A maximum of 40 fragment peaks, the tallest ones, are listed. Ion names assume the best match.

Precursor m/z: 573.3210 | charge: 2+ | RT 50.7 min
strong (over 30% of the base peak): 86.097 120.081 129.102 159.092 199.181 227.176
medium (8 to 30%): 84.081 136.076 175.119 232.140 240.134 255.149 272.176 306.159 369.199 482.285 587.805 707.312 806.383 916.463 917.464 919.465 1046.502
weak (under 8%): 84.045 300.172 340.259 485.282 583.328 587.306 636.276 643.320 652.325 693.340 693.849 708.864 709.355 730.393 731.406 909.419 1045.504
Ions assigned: y1+ +R = 175.119 | y2+ +M = 306.159 | y5+ +SQD = 636.276 | y6+ +A = 707.312 | y7+ +V = 806.383 | y8+ +I = 919.465 | b2+ +LI = 227.176 | b3+ +I = 340.259 | a2+ = 199.181 | immonium Q-NH3 = 84.045 | immonium L/I = 86.097
Best match: LIIVASQDMR, probability 0.99
Elemental formula: C49H88N14O15S; Matched intensity: 46%; From protein: General transcription factor 3C polypeptide 1 (Gtf3c1, Q8K284); Position in protein: 149-158; Precursor neutral mass: 1144.627 Da; Order not shown by the fragments: S6-D8

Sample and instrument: Organism of origin: Mus musculus. The sample: material: nuclear extract; extract: GFP-trap immunoprecipitate. The digest was prepared with trypsin. The instrument was Q Exactive HF-X, and the fragmentation method was HCD.